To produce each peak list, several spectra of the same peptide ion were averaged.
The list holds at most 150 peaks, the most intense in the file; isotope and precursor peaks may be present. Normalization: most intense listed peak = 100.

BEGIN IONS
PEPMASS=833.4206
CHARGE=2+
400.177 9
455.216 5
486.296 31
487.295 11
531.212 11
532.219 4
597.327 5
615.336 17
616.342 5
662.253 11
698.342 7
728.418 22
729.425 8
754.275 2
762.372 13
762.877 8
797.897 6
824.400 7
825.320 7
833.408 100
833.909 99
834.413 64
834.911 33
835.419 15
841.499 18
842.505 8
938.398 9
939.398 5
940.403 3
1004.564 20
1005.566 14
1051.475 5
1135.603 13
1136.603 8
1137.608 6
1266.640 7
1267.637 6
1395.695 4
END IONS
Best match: AAGAEMMYLLEPNKK (99%)
Mods: none | Elemental formula: C73H120N18O22S2 | Residues whose order the peaks leave open: G3-A4, P12-K15
Fragment matches:
m/z 833.41: p^2
m/z 833.91: p^2+i
m/z 834.41: p^2+2i
m/z 834.91: p^2+3i
m/z 486.30: y4
m/z 728.42: y6
m/z 1004.56: y8
m/z 841.50: y7
m/z 615.34: y5
m/z 1005.57: y8+i
m/z 1135.60: y9
m/z 762.37: y13^2
m/z 662.25: b7
m/z 487.30: y4+i
m/z 531.21: b6
m/z 400.18: b5
m/z 938.40: b9
m/z 842.51: y7+i
m/z 1136.60: y9+i
m/z 762.88: y13^2+i
m/z 729.43: y6+i
m/z 824.40: p-H2O^2
m/z 825.32: b8
m/z 1266.64: y10
m/z 698.34: y11^2
m/z 1267.64: y10+i
m/z 797.90: y14^2
m/z 1137.61: y9+2i
m/z 616.34: y5+i
m/z 939.40: b9+i
m/z 1051.48: b10
m/z 597.33: y5-H2O
m/z 532.22: b6+i
m/z 940.40: b9+2i

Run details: The sample was obtained from Zea mays. Acquired with CID fragmentation.